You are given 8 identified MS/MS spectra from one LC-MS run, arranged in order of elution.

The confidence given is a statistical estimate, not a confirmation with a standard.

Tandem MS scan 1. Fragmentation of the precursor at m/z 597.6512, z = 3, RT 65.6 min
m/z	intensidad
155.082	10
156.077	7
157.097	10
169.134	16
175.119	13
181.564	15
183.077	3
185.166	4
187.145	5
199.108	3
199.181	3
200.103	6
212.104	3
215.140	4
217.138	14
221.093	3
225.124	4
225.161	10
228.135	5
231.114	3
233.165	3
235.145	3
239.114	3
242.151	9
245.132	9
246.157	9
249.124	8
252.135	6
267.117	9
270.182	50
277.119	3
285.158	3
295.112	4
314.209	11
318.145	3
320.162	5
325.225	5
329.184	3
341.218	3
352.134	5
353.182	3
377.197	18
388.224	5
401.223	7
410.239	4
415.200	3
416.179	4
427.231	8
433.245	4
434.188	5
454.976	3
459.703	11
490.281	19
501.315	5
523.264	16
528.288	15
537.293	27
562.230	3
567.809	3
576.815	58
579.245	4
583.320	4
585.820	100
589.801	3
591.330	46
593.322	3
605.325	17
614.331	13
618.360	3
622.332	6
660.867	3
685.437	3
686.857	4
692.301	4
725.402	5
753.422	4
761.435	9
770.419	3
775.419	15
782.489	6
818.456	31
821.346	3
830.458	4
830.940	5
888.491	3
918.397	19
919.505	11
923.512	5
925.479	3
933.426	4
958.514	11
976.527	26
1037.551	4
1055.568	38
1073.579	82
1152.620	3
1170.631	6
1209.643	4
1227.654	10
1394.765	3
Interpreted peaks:
mz,ion
175.119,y1
246.157,y2
377.197,y3
490.281,y4
591.330,y5
761.435,y6
818.456,y7
919.505,y8
976.527,y9
1073.579,y10
537.293,y10^2
1170.631,y11
585.820,y11^2
1227.654,y12
614.331,y12^2
157.097,b2
270.182,b3
401.223,b4
958.514,y9-H2O
1055.568,y10-H2O
528.288,y10-H2O^2
1152.620,y11-H2O
576.815,y11-H2O^2
1209.643,y12-H2O
605.325,y12-H2O^2
686.857,y13-H2O^2
155.082,internal GP
187.145,internal TL-CO
215.140,internal TL
217.138,internal LM-CO
221.093,internal YG
228.135,internal GK(ac)
245.132,internal LM
252.135,internal GPP
267.117,internal MY-CO
295.112,internal MY
318.145,internal YGP
329.184,internal TGK(ac)
352.134,internal MYG
353.182,internal PPGT
415.200,internal YGPP
Proposed sequence: GVLMYGPPGTGK(ac)TLMAR [0.99]
PTMs: acetylation on K12 | Molecular formula: C79H131N21O22S2 | Theoretical neutral mass: 1789.9219 Da | Intensity explained: 69% | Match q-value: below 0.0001 | Taxon: Saccharomyces cerevisiae | Precursor neutral mass: 1789.932 Da

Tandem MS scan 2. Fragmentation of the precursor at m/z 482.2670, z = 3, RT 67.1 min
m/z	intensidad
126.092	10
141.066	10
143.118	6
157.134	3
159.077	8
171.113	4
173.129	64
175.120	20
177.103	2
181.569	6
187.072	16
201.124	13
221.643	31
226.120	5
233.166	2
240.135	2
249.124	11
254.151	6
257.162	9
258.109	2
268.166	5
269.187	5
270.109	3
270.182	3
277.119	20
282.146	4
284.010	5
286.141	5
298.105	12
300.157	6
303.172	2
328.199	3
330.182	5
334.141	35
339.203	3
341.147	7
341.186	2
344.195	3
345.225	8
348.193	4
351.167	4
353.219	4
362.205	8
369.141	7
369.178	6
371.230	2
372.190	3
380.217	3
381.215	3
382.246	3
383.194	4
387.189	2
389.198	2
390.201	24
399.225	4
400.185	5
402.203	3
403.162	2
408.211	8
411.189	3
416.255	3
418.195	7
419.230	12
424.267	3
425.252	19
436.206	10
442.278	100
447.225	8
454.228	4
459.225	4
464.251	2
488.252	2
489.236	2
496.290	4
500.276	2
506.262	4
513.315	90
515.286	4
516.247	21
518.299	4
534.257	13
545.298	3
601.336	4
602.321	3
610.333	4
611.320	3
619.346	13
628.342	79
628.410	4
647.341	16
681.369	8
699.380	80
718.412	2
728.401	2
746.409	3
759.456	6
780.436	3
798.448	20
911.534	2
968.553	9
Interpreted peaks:
mz,ion
175.120,y1
345.225,y2
442.278,y3
221.643,y3^2
513.315,y4
257.162,y4^2
628.342,y5
699.380,y6
798.448,y7
911.534,y8
968.553,y9
201.124,b2
348.193,b3
534.257,b5
647.341,b6
746.409,b7
328.199,y2-NH3
424.267,y3-H2O
425.252,y3-NH3
496.290,y4-NH3
610.333,y5-H2O
611.320,y5-NH3
681.369,y6-H2O
341.186,y6-H2O^2
780.436,y7-H2O
330.182,b3-H2O
459.225,b4-H2O
516.247,b5-H2O
728.401,b7-H2O
173.129,a2
506.262,a5
619.346,a6
718.412,a7
159.077,internal EG-CO
171.113,internal GL
187.072,internal EG
249.124,internal FE-CO
258.109,internal ADA
268.166,internal PK(ac)
270.182,internal GLV
277.119,internal FE
282.146,internal EGL-H2O
286.141,internal VAD
300.157,internal EGL
334.141,internal FEG
339.203,internal APK(ac)
372.190,internal LFE-H2O
390.201,internal LFE
399.225,internal EGLV
447.225,internal LFEG
454.228,internal DAPK(ac)
126.092,imm. K(ac)-NH3
143.118,imm. K(ac)
Proposed sequence: SLFEGLVADAPK(ac)R [0.99]
PTMs: acetylation on K12 | Molecular formula: C65H105N17O20 | Theoretical neutral mass: 1443.7722 Da | Intensity explained: 80% | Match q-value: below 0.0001 | Taxon: Saccharomyces cerevisiae | Precursor neutral mass: 1443.779 Da

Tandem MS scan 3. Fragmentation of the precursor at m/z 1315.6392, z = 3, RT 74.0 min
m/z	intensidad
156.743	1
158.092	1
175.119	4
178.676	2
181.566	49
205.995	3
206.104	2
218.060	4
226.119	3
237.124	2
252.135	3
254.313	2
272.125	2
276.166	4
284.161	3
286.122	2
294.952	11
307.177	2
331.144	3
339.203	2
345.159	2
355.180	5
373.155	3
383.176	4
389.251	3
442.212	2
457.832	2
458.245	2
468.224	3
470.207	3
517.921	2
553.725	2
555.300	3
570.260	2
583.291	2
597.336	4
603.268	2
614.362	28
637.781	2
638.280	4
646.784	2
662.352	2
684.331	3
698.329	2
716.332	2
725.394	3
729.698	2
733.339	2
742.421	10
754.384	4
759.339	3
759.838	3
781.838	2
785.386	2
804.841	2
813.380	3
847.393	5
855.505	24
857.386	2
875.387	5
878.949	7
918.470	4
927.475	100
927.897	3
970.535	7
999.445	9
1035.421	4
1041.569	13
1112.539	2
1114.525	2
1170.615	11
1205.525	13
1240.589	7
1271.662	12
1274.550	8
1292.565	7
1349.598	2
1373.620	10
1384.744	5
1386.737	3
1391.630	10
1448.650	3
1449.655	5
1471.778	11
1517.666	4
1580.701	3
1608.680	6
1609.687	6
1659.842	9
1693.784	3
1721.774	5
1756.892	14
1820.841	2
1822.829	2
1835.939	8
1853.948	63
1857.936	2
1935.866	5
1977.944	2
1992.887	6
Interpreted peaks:
mz,ion
175.119,y1
276.166,y2
389.251,y3
614.362,y5
742.421,y6
855.505,y7
970.535,y8
1041.569,y9
1170.615,y10
1271.662,y11
1384.744,y12
1471.778,y13
1659.842,y15
1756.892,y16
878.949,y16^2
1853.948,y17
927.475,y17^2
875.387,b8
1035.421,b9
1205.525,b10
603.268,b10^2
1292.565,b11
646.784,b11^2
1391.630,b12
1448.650,b13
1608.680,b14
804.841,b14^2
1721.774,b15
1820.841,b16
1935.866,b17
1992.887,b18
158.092,y1-NH3
597.336,y5-NH3
725.394,y6-NH3
1835.939,y17-H2O
918.470,y17-H2O^2
284.161,b3-H2O
857.386,b8-H2O
1274.550,b11-H2O
637.781,b11-H2O^2
1373.620,b12-H2O
847.393,a8
218.060,internal GC(cam)
226.119,internal QP
252.135,internal PPG
272.125,internal VDG
286.122,internal PGM
331.144,internal C(cam)K(ac)
339.203,internal IQP
373.155,internal PGMS
383.176,internal PPGM
470.207,internal PPGMS
583.291,internal PPGMSL
1449.655,b13+i
1609.687,b14+i
Proposed sequence: VTTYGESHC(cam)K(ac)SVGC(cam)IVDGVPPGMSLTEADIQPQLTR [0.99]
PTMs: carbamidomethylation on C9, acetylation on K10 and carbamidomethylation on C14 | Molecular formula: C167H270N46O58S3 | Theoretical neutral mass: 3943.8754 Da | Intensity explained: 73% | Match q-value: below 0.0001 | Taxon: Saccharomyces cerevisiae | Precursor neutral mass: 3943.896 Da

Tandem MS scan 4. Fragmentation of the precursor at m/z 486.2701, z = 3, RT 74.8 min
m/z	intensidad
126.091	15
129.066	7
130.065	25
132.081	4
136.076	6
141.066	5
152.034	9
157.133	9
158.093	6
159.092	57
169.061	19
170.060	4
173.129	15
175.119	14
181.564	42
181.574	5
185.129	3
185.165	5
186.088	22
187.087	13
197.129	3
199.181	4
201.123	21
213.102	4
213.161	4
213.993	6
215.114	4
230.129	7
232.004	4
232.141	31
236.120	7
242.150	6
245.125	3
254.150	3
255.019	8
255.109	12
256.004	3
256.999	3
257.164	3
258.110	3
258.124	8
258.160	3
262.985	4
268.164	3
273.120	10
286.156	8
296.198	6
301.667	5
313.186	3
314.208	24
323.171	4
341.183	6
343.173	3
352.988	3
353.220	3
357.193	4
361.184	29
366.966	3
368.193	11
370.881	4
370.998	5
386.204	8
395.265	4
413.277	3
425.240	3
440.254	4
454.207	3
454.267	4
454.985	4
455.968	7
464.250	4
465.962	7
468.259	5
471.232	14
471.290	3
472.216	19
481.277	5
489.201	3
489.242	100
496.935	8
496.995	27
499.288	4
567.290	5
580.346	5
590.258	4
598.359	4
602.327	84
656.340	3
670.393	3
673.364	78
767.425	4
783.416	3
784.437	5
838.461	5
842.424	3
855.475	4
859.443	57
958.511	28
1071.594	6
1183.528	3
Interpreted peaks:
mz,ion
175.119,y1
232.141,y2
361.184,y3
489.242,y4
245.125,y4^2
602.327,y5
301.667,y5^2
673.364,y6
859.443,y7
958.511,y8
1071.594,y9
186.088,b2
273.120,b3
386.204,b4
499.288,b5
598.359,b6
784.437,b7
855.475,b8
215.114,y2-NH3
343.173,y3-H2O
471.232,y4-H2O
472.216,y4-NH3
236.120,y4-H2O^2
656.340,y6-NH3
842.424,y7-NH3
169.061,b2-NH3
255.109,b3-H2O
368.193,b4-H2O
481.277,b5-H2O
580.346,b6-H2O
158.093,a2
471.290,a5
157.133,internal AI-CO
173.129,internal SL-CO
185.129,internal AI
185.165,internal IV-CO
201.123,internal SL
213.161,internal IV
230.129,internal WA-CO
242.150,internal IQ
258.110,internal QE
258.124,internal WA
258.160,internal VW-CO
286.156,internal VW
296.198,internal SLI-H2O
313.186,internal AIQ
314.208,internal SLI
357.193,internal VWA
413.277,internal SLIV
159.092,imm. W
Proposed sequence: GQSLIVWAIQEGR [0.99]
PTMs: none | Molecular formula: C65H105N19O19 | Theoretical neutral mass: 1455.7834 Da | Intensity explained: 71% | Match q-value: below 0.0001 | Taxon: Saccharomyces cerevisiae | Precursor neutral mass: 1455.788 Da

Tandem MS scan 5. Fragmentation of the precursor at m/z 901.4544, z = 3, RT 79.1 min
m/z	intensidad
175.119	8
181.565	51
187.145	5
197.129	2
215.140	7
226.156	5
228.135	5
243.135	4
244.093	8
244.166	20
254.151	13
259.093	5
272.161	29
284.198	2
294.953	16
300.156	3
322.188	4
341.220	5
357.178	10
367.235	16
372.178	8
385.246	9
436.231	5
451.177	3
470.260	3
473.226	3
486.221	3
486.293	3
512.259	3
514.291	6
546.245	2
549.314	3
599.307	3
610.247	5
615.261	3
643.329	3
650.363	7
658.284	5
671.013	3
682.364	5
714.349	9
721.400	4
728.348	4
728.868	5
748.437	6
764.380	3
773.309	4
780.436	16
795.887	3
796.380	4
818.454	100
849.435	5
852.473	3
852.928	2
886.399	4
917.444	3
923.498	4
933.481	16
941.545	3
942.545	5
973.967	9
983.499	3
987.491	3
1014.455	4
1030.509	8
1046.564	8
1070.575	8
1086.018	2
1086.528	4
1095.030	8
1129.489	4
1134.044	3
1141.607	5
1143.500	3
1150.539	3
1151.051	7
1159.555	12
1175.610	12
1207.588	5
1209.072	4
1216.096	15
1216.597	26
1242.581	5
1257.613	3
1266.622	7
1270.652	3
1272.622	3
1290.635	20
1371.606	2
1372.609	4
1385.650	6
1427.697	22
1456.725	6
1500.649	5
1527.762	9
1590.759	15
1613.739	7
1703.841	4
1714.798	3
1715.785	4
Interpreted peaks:
mz,ion
175.119,y1
322.188,y2
436.231,y3
549.314,y4
650.363,y5
721.400,y6
818.454,y7
933.481,y8
1046.564,y9
1175.610,y10
1290.635,y11
1427.697,y12
714.349,y12^2
1590.759,y13
795.887,y13^2
1703.841,y14
973.967,y16^2
1030.509,y17^2
1095.030,y18^2
1159.555,y19^2
1216.096,y20^2
1266.622,y21^2
272.161,b2
385.246,b3
514.291,b4
643.329,b5
764.380,b12^2
1272.622,y11-H2O
1086.018,y18-H2O^2
1086.528,y18-NH3^2
1150.539,y19-H2O^2
1151.051,y19-NH3^2
1207.588,y20-NH3^2
254.151,b2-H2O
367.235,b3-H2O
244.166,a2
486.293,a4
187.145,internal TL-CO
197.129,internal TL-H2O
215.140,internal TL
228.135,internal IN
243.135,internal LE
244.093,internal NE
259.093,internal EE
357.178,internal EIN
372.178,internal LEE
470.260,internal INEL
473.226,internal TLEE
486.221,internal EEIN
1216.597,y20^2+i
Proposed sequence: K(ac)TLEEINELYHDEIDPATLNFR [0.99]
PTMs: acetylation on K1 | Molecular formula: C120H184N30O41 | Theoretical neutral mass: 2701.3235 Da | Intensity explained: 65% | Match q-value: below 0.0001 | Taxon: Saccharomyces cerevisiae | Precursor neutral mass: 2701.341 Da

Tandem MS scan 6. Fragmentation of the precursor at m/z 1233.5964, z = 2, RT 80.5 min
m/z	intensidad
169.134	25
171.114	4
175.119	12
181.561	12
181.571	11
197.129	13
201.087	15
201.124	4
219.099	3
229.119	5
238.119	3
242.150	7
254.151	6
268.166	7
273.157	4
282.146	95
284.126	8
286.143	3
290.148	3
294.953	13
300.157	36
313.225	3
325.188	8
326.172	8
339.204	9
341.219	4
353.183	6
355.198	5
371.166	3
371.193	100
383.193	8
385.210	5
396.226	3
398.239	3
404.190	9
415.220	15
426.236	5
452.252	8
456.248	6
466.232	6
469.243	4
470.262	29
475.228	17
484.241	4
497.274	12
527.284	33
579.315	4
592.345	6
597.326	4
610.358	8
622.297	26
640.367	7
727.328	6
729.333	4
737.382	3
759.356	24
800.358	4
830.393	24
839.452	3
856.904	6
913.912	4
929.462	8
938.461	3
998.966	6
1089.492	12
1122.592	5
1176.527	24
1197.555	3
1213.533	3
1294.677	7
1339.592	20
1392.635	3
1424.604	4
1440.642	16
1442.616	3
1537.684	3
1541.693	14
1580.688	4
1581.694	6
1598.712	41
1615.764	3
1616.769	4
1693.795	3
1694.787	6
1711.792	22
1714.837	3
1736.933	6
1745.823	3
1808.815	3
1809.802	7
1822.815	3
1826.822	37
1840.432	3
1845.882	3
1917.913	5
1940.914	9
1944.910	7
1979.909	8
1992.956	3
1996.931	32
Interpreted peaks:
mz,ion
175.119,y1
290.148,y2
404.190,y3
475.228,y4
622.297,y5
759.356,y6
830.393,y7
929.462,y8
1089.492,y9
1176.527,y10
1339.592,y11
1440.642,y12
1541.693,y13
1598.712,y14
1711.792,y15
1826.822,y16
913.912,y16^2
1996.931,y18
998.966,y18^2
300.157,b2
371.193,b3
470.262,b4
527.284,b5
640.367,b6
1580.688,y14-H2O
1581.694,y14-NH3
1693.795,y15-H2O
1808.815,y16-H2O
1809.802,y16-NH3
1979.909,y18-NH3
282.146,b2-H2O
353.183,b3-H2O
452.252,b4-H2O
737.382,b7-H2O
171.114,internal AV
201.124,internal ID-CO
229.119,internal ID
242.150,internal K(ac)A
286.143,internal GID
341.219,internal K(ac)AV
385.210,internal VGID
398.239,internal K(ac)AVG
1694.787,y15-H2O+i
Proposed sequence: (ac)-SK(ac)AVGIDLGTTYSC(cam)VAHFANDR [0.99]
PTMs: acetylation on the N-terminus, acetylation on K2 and carbamidomethylation on C14 | Molecular formula: C106H164N30O36S | Theoretical neutral mass: 2465.1645 Da | Intensity explained: 68% | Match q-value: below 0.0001 | Precursor neutral mass: 2465.178 Da

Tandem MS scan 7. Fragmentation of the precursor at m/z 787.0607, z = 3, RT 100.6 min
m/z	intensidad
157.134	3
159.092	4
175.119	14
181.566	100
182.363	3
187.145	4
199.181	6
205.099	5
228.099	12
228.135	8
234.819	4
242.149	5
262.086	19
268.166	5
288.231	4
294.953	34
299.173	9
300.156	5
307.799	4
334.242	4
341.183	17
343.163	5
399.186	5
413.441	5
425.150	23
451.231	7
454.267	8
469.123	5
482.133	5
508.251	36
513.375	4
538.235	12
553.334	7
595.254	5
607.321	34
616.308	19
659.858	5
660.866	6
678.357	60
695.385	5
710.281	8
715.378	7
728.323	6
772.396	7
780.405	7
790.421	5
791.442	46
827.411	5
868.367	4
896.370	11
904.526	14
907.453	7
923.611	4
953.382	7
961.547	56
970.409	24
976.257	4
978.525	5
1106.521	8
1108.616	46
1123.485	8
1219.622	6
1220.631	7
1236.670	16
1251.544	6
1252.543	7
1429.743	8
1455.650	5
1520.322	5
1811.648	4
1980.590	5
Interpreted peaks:
mz,ion
175.119,y1
451.231,y3
508.251,y4
607.321,y5
678.357,y6
791.442,y7
904.526,y8
961.547,y9
1108.616,y10
1236.670,y11
262.086,b2
425.150,b3
538.235,b4
595.254,b5
710.281,b6
953.382,b8
1123.485,b9
1251.544,b10
1455.650,b12
728.323,b12^2
695.385,y12-NH3^2
205.099,internal FG
228.135,internal GK(ac)
299.173,internal K(ac)Q
159.092,imm. W
1252.543,b10+i
Proposed sequence: M(ox)NYLGDWGK(ac)QFGLLAVGFER [0.99]
PTMs: oxidation on M1 and acetylation on K9 | Molecular formula: C109H159N27O30S | Theoretical neutral mass: 2358.1467 Da | Intensity explained: 53% | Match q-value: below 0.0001 | Taxon: Saccharomyces cerevisiae | Precursor neutral mass: 2358.160 Da

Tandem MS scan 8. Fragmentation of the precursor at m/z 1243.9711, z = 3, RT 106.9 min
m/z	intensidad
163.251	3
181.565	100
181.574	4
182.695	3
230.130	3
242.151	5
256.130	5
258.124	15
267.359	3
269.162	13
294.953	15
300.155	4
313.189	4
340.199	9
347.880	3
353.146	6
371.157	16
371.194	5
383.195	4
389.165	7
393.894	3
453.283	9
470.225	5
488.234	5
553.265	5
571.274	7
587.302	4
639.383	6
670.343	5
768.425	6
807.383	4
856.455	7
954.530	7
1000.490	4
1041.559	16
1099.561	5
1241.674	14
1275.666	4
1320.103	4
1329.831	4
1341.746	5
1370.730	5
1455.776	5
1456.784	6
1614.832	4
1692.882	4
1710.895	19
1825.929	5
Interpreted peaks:
mz,ion
269.162,y2
340.199,y3
453.283,y4
639.383,y6
768.425,y7
954.530,y9
1041.559,y10
1241.674,y12
1455.776,y14
1710.895,y17
258.124,b2
389.165,b3
488.234,b4
587.302,b5
1000.490,b9
1099.561,b10
1692.882,y17-H2O
371.157,b3-H2O
470.225,b4-H2O
230.130,a2
242.151,internal AK(ac)
256.130,internal PGT
300.155,internal K(ac)E
313.189,internal AAK(ac)
371.194,internal AK(ac)E
571.274,internal PGTDVT
1456.784,y14+i
Proposed sequence: WAMVVENGIVTYAAK(ac)ETNPGTDVTVSSVESVLAHL [0.90]
PTMs: acetylation on K15 | Molecular formula: C165H261N41O55S | Theoretical neutral mass: 3728.8607 Da | Intensity explained: 52% | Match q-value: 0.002 | Taxon: Saccharomyces cerevisiae | Precursor neutral mass: 3728.891 Da

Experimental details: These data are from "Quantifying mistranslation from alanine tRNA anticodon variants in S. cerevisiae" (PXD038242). Origin (species): Saccharomyces cerevisiae. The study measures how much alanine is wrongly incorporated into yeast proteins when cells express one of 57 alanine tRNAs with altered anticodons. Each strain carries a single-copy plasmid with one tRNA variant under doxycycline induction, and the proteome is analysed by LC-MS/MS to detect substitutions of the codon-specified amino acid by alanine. Conditions of this sample: material: cells; medium: medium lacking leucine and uracil. Proteins were subjected to digestion with trypsin. MS/MS on Orbitrap Eclipse, fragmentation by HCD.